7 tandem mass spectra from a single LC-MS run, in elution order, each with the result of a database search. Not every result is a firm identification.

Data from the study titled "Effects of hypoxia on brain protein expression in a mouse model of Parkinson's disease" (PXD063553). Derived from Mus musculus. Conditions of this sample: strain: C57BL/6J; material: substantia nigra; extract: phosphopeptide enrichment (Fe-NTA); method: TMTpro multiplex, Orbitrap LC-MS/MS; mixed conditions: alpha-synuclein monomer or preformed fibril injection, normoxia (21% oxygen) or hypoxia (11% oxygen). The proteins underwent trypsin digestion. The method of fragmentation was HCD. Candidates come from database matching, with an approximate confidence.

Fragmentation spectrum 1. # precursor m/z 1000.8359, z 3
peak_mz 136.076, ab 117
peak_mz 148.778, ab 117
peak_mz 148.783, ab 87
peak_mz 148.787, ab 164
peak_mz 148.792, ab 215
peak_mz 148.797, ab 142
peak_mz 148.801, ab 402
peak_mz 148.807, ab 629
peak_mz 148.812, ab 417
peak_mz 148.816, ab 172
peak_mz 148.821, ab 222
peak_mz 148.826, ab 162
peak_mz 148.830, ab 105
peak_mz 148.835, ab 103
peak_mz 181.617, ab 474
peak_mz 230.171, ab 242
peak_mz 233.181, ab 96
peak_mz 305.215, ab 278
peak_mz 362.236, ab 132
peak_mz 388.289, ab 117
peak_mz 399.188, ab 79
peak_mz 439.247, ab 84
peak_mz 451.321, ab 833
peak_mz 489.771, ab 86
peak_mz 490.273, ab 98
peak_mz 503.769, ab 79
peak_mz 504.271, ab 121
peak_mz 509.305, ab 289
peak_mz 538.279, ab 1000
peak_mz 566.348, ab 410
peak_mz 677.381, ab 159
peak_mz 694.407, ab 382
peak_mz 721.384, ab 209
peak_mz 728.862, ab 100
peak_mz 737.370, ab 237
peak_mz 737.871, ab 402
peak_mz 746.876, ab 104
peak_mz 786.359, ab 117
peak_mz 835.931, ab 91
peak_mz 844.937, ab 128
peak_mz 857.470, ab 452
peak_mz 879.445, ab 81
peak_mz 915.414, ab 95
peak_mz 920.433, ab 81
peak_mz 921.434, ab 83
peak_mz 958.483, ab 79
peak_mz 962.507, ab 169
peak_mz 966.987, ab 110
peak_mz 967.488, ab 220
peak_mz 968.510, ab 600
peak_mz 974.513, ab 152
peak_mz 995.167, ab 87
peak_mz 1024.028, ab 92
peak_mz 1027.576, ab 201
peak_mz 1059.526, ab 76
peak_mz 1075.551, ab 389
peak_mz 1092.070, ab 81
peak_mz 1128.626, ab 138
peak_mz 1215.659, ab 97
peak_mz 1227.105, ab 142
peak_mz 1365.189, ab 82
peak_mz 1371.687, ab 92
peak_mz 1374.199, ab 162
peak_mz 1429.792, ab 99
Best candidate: (tmtpro)-GFPDRES(ph)PVSDLTSTGLYQDK(tmtpro), probability 0.99
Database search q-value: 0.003
From protein: Microtubule-associated protein 1B (Map1b, P14873)
Specificity: one end was not made by the enzyme
Assigned peaks:
- y1, 451.32
- y2, 566.35
- y3, 694.41
- y4, 857.47
- y6, 1027.58
- y7, 1128.63
- y8, 1215.66
- y10, 1429.79
- b1, 362.24
- b2, 509.31
- b4, 721.38
- b5++, 439.25
- b6++, 503.77
- b11++, 786.36
- y3-NH3, 677.38
- b7-H3PO4, 1075.55
- b7-H3PO4++, 538.28
- b11-H3PO4++, 737.37
- b16-H3PO4++, 966.99
- prec-NH3+++, 995.17
- int. PVSD, 399.19
- immonium Y, 136.08
- intact tag, 305.22
- b11-H3PO4++ isotope, 737.87
- b16-H3PO4++ isotope, 967.49

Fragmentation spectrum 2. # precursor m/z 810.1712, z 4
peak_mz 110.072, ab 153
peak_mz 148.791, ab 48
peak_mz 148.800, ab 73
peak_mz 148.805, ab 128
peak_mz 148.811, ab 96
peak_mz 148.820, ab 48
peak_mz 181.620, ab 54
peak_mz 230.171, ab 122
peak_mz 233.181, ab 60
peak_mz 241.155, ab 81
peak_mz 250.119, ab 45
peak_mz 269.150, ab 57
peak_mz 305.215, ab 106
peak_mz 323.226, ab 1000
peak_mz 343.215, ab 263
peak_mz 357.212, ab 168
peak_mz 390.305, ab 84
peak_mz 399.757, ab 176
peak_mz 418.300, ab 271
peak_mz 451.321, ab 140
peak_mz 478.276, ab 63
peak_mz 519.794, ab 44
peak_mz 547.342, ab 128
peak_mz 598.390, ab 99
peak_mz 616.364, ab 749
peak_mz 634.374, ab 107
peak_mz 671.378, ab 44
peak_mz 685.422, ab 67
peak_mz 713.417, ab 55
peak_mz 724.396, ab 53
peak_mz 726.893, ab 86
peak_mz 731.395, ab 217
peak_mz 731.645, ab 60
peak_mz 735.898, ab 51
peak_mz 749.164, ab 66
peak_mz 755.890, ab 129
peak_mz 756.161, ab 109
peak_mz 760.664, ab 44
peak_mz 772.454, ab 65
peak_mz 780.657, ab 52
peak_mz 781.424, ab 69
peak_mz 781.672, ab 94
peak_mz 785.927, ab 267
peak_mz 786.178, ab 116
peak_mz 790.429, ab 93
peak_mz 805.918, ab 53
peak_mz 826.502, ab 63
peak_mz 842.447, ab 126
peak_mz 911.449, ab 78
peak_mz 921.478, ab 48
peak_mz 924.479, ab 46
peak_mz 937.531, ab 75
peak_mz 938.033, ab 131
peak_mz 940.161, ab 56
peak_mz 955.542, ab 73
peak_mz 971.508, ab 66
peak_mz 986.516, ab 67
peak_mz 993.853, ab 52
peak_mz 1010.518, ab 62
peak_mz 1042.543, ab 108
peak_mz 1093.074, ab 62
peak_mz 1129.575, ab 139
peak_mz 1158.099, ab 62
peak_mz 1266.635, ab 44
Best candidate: (tmtpro)-LESSVSERISRFDTM(ox)HDGPSYAK(tmtpro) as its M+1 isotope, probability 0.80
Assigned peaks:
- y1, 451.32
- y3, 685.42
- y3++, 343.22
- y4, 772.45
- b1, 418.30
- b2, 547.34
- b3, 634.37
- b3-H2O, 616.36
- a1, 390.31
- immonium H, 110.07
- intact tag, 305.22

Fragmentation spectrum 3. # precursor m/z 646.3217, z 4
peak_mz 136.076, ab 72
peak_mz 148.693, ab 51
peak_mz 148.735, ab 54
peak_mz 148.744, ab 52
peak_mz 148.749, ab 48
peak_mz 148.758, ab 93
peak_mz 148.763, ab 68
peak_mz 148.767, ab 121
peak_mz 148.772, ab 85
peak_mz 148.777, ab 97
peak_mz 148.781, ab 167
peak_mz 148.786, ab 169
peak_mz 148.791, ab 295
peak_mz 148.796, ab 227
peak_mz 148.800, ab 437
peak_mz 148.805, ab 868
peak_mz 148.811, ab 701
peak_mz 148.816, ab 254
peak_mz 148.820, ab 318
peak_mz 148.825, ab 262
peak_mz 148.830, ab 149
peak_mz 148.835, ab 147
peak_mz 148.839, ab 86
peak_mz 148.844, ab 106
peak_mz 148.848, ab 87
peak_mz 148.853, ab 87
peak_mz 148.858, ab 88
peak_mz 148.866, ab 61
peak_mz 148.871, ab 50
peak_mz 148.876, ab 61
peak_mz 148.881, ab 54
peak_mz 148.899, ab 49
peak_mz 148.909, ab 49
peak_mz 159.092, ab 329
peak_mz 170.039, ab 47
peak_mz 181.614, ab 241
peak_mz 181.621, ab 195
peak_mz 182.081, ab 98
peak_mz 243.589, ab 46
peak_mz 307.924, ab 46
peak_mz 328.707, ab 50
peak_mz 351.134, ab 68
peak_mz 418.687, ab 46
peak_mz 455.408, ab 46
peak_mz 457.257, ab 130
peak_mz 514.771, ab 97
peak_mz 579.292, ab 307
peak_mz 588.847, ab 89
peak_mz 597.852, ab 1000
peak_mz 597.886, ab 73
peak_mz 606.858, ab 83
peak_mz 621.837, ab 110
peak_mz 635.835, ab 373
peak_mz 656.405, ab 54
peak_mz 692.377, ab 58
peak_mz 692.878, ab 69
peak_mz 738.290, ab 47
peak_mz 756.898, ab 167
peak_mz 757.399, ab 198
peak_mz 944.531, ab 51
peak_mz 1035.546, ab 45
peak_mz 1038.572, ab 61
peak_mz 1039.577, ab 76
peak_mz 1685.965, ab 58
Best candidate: (tmtpro)-TIHQEDELIEIQSDTGTWY, probability 0.90
From protein: Synaptic vesicle glycoprotein 2A (Sv2a, Q9JIS5)
Specificity: one end was not made by the enzyme
Assigned peaks:
- y1, 182.08
- b3, 656.41
- b3++, 328.71
- b5++, 457.26
- b6++, 514.77
- b7++, 579.29
- b8++, 635.84
- b9++, 692.38
- b10++, 756.90
- immonium Y, 136.08
- immonium W, 159.09
- b9++ isotope, 692.88
- b10++ isotope, 757.40

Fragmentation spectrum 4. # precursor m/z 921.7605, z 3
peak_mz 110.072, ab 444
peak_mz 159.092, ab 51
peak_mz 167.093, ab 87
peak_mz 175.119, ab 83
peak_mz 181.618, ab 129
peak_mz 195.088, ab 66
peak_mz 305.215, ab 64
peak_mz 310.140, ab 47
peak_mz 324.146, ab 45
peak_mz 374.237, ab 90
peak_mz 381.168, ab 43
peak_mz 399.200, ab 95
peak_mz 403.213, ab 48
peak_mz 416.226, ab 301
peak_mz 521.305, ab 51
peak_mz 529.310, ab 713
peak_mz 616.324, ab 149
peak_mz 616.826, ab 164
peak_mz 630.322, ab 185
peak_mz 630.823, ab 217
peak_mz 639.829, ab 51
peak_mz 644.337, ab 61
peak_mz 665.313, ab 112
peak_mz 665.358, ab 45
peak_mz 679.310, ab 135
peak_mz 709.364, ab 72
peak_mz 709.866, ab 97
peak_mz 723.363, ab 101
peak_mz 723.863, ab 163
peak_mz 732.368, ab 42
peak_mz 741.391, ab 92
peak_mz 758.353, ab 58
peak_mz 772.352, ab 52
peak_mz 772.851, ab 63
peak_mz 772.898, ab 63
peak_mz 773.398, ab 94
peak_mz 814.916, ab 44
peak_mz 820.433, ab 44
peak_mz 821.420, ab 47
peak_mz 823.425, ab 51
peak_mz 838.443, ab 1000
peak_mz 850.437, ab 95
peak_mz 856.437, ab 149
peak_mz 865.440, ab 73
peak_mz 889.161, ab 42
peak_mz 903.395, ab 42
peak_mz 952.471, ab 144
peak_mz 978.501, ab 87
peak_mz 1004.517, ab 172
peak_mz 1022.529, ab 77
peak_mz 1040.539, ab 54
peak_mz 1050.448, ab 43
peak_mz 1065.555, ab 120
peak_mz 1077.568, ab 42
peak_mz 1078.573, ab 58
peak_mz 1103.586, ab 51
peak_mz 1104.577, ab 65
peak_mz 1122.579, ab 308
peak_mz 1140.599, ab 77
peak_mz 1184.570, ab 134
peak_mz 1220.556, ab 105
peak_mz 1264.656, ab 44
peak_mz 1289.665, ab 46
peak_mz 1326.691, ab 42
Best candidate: (tmtpro)-S(ph)FGSGTELGHWVTT(ph)PPDIPGSR as its M+1 isotope, probability 0.80; else (tmtpro)-S(ph)FGSGTELGHWVT(ph)TPPDIPGSR as its M+1 isotope, probability 0.15
From protein: Mitochondrial outer membrane protein SLC25A46 (Slc25a46, Q9CQS4)
Assigned peaks for the leading candidate:
- y1, 175.12
- y4, 416.23
- y5, 529.31
- y6, 644.34
- y7, 741.39
- y8, 838.44
- b7, 1050.45
- b9, 1220.56
- b10++, 679.31
- b11++, 772.35
- y4-NH3, 399.20
- y8-H2O, 820.43
- y8-NH3, 821.42
- y10-H3PO4, 1022.53
- b2-H3PO4, 521.31
- b4-H3PO4, 665.36
- b6-H3PO4, 823.43
- b6-H2O, 903.40
- b7-H3PO4, 952.47
- b8-H3PO4, 1065.56
- b9-H3PO4, 1122.58
- b10-H3PO4++, 630.32
- b11-H3PO4++, 723.36
- b12-H3PO4++, 772.90
- int. GH-CO, 167.09
- int. GH, 195.09
- int. PPD, 310.14
- int. HW, 324.15
- int. GHW, 381.17
- immonium H, 110.07
- immonium W, 159.09
- intact tag, 305.22
- b10-H3PO4++ isotope, 630.82
- b11-H3PO4++ isotope, 723.86
- b11++ isotope, 772.85
- b12-H3PO4++ isotope, 773.40

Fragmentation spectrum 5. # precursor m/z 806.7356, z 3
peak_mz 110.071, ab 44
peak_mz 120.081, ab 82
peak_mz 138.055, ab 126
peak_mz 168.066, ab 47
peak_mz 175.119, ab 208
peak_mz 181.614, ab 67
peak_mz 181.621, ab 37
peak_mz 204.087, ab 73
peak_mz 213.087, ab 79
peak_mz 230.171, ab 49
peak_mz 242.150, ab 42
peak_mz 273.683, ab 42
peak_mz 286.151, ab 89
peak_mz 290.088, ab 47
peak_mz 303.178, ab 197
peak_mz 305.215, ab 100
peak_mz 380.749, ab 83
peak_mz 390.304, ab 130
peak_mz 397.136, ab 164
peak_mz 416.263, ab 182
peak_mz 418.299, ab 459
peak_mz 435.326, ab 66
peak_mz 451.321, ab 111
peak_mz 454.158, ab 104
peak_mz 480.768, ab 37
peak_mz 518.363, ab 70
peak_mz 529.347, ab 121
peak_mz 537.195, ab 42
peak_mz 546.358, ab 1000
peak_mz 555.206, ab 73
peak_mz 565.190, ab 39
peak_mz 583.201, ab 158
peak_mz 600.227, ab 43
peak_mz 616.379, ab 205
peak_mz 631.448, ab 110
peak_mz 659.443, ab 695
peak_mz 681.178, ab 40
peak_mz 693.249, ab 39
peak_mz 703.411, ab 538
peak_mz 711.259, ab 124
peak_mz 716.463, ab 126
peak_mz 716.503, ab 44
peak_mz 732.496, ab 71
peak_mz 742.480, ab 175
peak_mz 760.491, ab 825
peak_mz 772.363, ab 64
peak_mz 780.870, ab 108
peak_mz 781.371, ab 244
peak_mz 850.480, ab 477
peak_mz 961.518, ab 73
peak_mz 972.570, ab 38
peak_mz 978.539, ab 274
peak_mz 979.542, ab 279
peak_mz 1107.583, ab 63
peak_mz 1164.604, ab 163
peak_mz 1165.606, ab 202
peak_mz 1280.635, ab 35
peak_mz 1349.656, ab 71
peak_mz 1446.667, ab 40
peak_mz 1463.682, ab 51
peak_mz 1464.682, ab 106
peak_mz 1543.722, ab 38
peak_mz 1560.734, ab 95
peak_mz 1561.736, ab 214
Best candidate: (tmtpro)-LQITPDS(ph)N(deam)GEQFSSLIQR, probability 0.90
From protein: E3 ubiquitin-protein ligase NEDD4-like (Nedd4l, Q8CFI0)
Assigned peaks:
- y1, 175.12
- y2, 303.18
- y3, 416.26
- y4, 529.35
- y5, 616.38
- y6, 703.41
- y7, 850.48
- y8, 978.54
- y9, 1107.58
- y10, 1164.60
- b1, 418.30
- b2, 546.36
- b3, 659.44
- b4, 760.49
- b6, 972.57
- y2-NH3, 286.15
- y8-NH3, 961.52
- y8-H2O++, 480.77
- y13-H3PO4, 1463.68
- y14-H3PO4, 1560.73
- y14-H3PO4++, 780.87
- b4-H2O, 742.48
- a1, 390.30
- a2, 518.36
- a3, 631.45
- a4, 732.50
- int. PD, 213.09
- int. QI, 242.15
- int. PDS(ph)N(deam)GE, 681.18
- immonium F, 120.08
- intact tag, 305.22
- y8 isotope, 979.54
- y10 isotope, 1165.61

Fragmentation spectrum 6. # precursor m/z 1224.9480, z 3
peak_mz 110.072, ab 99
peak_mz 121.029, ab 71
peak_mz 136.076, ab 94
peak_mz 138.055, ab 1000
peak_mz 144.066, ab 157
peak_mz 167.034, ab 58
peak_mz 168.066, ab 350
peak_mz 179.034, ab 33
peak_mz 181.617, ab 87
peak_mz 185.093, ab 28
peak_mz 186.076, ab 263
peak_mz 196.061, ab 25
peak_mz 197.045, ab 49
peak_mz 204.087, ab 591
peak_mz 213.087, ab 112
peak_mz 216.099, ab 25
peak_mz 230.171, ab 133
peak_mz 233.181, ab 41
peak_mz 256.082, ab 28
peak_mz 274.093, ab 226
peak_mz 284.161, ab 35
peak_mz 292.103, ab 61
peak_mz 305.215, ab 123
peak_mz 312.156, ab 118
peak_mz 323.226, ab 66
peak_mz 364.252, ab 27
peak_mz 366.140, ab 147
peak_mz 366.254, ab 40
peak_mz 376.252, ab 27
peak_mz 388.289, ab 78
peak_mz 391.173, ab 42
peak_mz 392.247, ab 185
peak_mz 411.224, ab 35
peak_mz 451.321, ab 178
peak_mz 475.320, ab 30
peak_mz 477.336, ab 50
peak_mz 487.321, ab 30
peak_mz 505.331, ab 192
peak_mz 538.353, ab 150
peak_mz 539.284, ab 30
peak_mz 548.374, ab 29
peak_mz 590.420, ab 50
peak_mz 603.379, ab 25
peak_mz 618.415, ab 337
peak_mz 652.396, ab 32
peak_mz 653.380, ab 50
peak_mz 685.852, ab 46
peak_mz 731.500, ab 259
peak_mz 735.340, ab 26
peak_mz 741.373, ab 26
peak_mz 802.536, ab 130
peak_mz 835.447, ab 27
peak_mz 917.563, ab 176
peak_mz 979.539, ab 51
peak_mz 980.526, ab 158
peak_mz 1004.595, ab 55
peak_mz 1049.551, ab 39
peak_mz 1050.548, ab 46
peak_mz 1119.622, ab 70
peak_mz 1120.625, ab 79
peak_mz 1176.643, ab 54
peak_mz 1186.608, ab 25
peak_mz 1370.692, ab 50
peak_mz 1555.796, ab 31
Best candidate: (tmtpro)-SLLLADSN(deam)GY(ph)TNLPDVVQPSHSPTENSK(tmtpro), probability 0.90
From protein: Misshapen-like kinase 1 (Mink1, Q9JM52)
Assigned peaks:
- y1, 451.32
- y2, 538.35
- y3, 652.40
- y6, 979.54
- b1, 392.25
- b2, 505.33
- b3, 618.42
- b4, 731.50
- b5, 802.54
- b6, 917.56
- b7, 1004.60
- b8, 1119.62
- b9, 1176.64
- y7-NH3, 1049.55
- y8-NH3, 1186.61
- y10-NH3, 1370.69
- y10-NH3++, 685.85
- b2-H2O, 487.32
- a1, 364.25
- a2, 477.34
- a3, 590.42
- int. PDV, 312.16
- int. PDVV, 411.22
- int. PDVVQ, 539.28
- immonium H, 110.07
- immonium Y, 136.08
- intact tag, 305.22
- y7-NH3 isotope, 1050.55
- b8 isotope, 1120.63

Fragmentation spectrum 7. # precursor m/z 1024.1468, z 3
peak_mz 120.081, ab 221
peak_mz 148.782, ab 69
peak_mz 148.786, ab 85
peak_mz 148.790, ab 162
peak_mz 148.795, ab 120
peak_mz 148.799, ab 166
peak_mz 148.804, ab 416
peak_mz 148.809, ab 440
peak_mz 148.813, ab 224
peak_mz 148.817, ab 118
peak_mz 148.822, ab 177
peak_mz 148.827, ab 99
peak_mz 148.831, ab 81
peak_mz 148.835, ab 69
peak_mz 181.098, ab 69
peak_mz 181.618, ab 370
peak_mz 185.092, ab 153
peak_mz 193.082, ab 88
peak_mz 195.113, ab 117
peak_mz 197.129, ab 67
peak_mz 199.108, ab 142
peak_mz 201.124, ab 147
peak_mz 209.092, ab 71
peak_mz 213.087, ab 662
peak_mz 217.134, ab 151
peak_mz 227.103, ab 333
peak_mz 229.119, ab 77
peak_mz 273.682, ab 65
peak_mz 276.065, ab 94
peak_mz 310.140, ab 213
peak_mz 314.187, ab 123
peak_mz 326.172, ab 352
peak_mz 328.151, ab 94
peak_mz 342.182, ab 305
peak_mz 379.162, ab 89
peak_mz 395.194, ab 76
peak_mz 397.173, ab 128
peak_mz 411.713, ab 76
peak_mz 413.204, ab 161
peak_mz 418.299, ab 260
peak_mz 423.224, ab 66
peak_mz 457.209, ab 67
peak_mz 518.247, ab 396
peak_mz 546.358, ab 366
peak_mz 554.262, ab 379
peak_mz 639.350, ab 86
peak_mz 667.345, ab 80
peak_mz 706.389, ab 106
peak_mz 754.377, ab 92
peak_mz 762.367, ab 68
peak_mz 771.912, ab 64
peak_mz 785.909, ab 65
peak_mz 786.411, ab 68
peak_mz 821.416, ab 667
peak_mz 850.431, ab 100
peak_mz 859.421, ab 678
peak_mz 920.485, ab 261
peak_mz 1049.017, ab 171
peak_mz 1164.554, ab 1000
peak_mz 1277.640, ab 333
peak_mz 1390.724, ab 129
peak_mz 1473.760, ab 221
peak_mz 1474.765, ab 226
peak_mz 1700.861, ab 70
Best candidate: (tmtpro)-LQC(cam)DVEDIIT(ph)PEPETSPPFPDLSS, probability 0.95
From protein: Syntaxin-binding protein 5-like (Stxbp5l, Q5DQR4)
Specificity: one end was not made by the enzyme
Assigned peaks:
- y2, 193.08
- y5, 518.25
- y7, 762.37
- y8, 859.42
- b1, 418.30
- b2, 546.36
- b3, 706.39
- b4, 821.42
- b5, 920.49
- b7, 1164.55
- b8, 1277.64
- b9, 1390.72
- b10-H3PO4, 1473.76
- int. PET-H2O, 310.14
- int. PDL, 326.17
- int. PET, 328.15
- int. PPF, 342.18
- int. PDLS, 413.20
- int. PFPD, 457.21
- int. PPFPD, 554.26
- int. PPFPDL, 667.35
- immonium F, 120.08
- b10-H3PO4 isotope, 1474.77